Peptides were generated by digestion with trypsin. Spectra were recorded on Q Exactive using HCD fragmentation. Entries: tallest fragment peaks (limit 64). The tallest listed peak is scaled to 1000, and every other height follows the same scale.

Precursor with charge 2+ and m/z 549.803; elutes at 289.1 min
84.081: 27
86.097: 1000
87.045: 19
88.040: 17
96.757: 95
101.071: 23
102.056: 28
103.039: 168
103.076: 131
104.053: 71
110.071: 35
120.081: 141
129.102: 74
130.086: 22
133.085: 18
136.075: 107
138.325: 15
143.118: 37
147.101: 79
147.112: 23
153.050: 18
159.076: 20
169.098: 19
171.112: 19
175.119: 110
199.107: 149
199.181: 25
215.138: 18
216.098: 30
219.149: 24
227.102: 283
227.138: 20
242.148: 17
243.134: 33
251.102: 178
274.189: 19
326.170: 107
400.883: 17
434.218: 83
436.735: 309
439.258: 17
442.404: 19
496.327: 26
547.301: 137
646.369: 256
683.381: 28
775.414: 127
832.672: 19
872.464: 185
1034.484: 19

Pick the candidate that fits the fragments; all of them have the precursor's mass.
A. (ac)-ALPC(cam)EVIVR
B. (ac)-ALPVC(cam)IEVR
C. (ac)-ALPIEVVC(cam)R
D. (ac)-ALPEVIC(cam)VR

D fits best. The matched b and y ions number 6 for A, 6 for B, 6 for C and 9 for D.

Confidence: 99%
Peak annotations: imm(L/I) (86.097), imm(E) (102.056), y1+ (175.119), int(PE-CO) (199.107), int(PE) (227.102), b2+ (227.138), y2+ (274.189), int(PEV) (326.170), y3+ (434.218), y7++ (436.735), y4+ (547.301), y5+ (646.369), y6+ (775.414), y7+ (872.464)